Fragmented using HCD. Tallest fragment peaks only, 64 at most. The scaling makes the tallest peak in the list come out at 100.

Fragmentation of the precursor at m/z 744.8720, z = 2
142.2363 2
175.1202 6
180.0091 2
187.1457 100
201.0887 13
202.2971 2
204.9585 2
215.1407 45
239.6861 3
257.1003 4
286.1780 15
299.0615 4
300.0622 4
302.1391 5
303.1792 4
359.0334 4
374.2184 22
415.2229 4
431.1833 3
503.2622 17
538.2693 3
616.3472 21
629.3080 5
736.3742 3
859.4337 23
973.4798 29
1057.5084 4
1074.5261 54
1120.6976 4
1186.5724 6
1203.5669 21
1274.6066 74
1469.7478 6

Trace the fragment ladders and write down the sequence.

Taking the precursor at m/z 744.8720 with its charge of 2+, we get a neutral mass of 1487.729 Da.

y series (read from the C-terminus; start 19.018, water plus a proton):
y1 175.1202: +156.1024 = R
y2 303.1792: +128.0590 = Q
y3 374.2184: +71.0392 = A
y4 503.2622: +129.0438 = E
y5 616.3472: +113.0850 = L/I
y7 859.4337: +243.0865 = possibly D + Q, or E + N, or G + W (order not shown)
y8 973.4798: +114.0461 = N
y9 1074.5261: +101.0463 = T
y10 1203.5669: +129.0408 = E
y11 1274.6066: +71.0397 = A
The gap from the last y ion to the whole peptide (MH+) is 214.13, which corresponds to possibly L/I + T (order not shown)

In the b series, reading runs from the N-terminus and begins at a proton (1.007):
b2 215.1407: +214.1334 = possibly L/I + T (order not shown)
b3 286.1780: +71.0373 = A
b4 415.2229: +129.0449 = E
b? 1186.5724: +771.3495 = a gap (residues unknown)
From the final b ion to the full peptide (MH+, water subtracted): 284.15 = possibly Q + R (order not shown)

Reading, N- to C-terminus: <gap 214.1334>AETN<gap 243.0865>LEAQR (unresolved stretches are given as masses). L stands for leucine or isoleucine, which have the same mass.

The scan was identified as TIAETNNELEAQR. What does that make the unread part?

TI accounts for the 214.1334 gap (calc. 214.132).
NE accounts for the 243.0865 gap (calc. 243.086).
Total: 1487.722 Da calculated, 1487.729 Da from the precursor.

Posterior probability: 99%
Labelled peaks: 175.1202 is y1 | 187.1457 is a2 | 201.0887 is int AE | 215.1407 is b2 | 286.1780 is b3 | 302.1391 is int AET | 303.1792 is y2 | 374.2184 is y3 | 415.2229 is b4 | 503.2622 is y4 | 616.3472 is y5 | 859.4337 is y7 | 973.4798 is y8 | 1057.5084 is y9-NH3 | 1074.5261 is y9 | 1186.5724 is b11 | 1203.5669 is y10 | 1274.6066 is y11